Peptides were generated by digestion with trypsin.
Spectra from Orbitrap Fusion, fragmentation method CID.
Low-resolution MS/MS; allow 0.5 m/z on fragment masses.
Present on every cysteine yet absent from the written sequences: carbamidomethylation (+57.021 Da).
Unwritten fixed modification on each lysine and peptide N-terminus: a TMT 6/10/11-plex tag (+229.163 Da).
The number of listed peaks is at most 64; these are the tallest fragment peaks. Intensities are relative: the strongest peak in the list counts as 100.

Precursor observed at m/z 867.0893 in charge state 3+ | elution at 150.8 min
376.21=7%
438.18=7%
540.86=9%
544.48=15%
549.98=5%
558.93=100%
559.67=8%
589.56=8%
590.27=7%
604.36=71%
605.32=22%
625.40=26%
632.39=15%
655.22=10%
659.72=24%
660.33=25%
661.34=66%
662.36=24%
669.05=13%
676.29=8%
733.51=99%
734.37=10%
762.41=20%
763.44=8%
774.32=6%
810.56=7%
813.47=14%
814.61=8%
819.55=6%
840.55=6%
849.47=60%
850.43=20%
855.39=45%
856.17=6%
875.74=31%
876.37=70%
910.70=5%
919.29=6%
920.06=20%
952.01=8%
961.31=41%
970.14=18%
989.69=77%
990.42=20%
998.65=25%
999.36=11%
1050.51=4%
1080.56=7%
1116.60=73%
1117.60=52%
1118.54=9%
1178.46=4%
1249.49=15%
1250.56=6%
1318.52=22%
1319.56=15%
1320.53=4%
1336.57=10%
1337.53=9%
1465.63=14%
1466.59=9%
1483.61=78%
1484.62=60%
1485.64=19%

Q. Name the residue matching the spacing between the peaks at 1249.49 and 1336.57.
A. It works out to 87.08, which fits serine (S) (residue mass 87.03).

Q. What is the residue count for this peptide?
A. Its length is 19 residues.

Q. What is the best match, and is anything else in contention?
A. YFAYDCEASFPGISTGPMK
Certainty: confident, 99%
Also possible: none found

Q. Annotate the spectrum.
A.
376.21,y1
549.98,y9-H2O++
558.93,y9++
604.36,y3
605.32,y3 M+1
625.40,b8++
632.39,y10++
659.72,b9-H2O++
661.34,y4
662.36,y4 M+1
669.05,b9++
733.51,b10-H2O++
762.41,y5
763.44,y5 M+1
774.32,b4
810.56,b12-H2O++
819.55,b12++
849.47,y6
850.43,y6 M+1
876.37,b13++
919.29,b14++
970.14,b15++
989.69,b16-H2O++
998.65,b16++
1116.60,y9
1117.60,y9 M+1
1178.46,b7
1249.49,b8
1250.56,b8 M+1
1318.52,b9-H2O
1319.56,b9-H2O M+1
1336.57,b9
1337.53,b9 M+1
1465.63,b10-H2O
1466.59,b10-H2O M+1
1483.61,b10
1484.62,b10 M+1

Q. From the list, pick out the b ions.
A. b4, b7, b8, b9, b10, b12, b13, b14, b15 and b16.

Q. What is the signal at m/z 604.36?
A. The ion observed at m/z 604.36 is y3. It represents the last 3 residues (PMK), charge 1+.